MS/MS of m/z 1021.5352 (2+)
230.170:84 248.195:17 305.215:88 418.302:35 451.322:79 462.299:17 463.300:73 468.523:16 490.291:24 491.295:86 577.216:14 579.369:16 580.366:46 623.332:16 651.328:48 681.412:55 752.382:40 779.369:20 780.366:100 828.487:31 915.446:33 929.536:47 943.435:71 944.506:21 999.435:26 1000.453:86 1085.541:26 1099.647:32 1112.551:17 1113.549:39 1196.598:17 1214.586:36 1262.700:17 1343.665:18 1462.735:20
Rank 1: (tmtpro)-WC(cam)EYGLTFTEK(tmtpro) [0.99]
Precursor mass error: +4.0 ppm
Bond coverage: 10 of 10
From protein: Non-selective voltage-gated ion channel VDAC2 (Vdac2, Q60930)
Position in protein: 76-86
Organism: Mus musculus
Measured neutral mass: 2041.056 Da
Stretches of unproven order: none
Peak assignments:
230.170 84 unassigned
248.195 17 unassigned
305.215 88 cleaved tag
418.302 35 unassigned
451.322 79 y1
462.299 17 unassigned
463.300 73 a1
468.523 16 unassigned
490.291 24 unassigned
491.295 86 b1
577.216 14 unassigned
579.369 16 unassigned
580.366 46 y2
623.332 16 a2
651.328 48 b2
681.412 55 y3
752.382 40 a3
779.369 20 unassigned
780.366 100 b3
828.487 31 y4
915.446 33 a4
929.536 47 y5
943.435 71 b4
944.506 21 unassigned
999.435 26 unassigned
1000.453 86 b5
1085.541 26 a6
1099.647 32 y7
1112.551 17 unassigned
1113.549 39 b6
1196.598 17 b7-H2O
1214.586 36 b7
1262.700 17 y8
1343.665 18 b8-H2O
1462.735 20 unassigned

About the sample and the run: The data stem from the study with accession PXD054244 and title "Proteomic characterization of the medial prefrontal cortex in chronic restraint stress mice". The sample analysed here came from Mus musculus. Protease for the digest: trypsin. Data acquired on Orbitrap Fusion Lumos.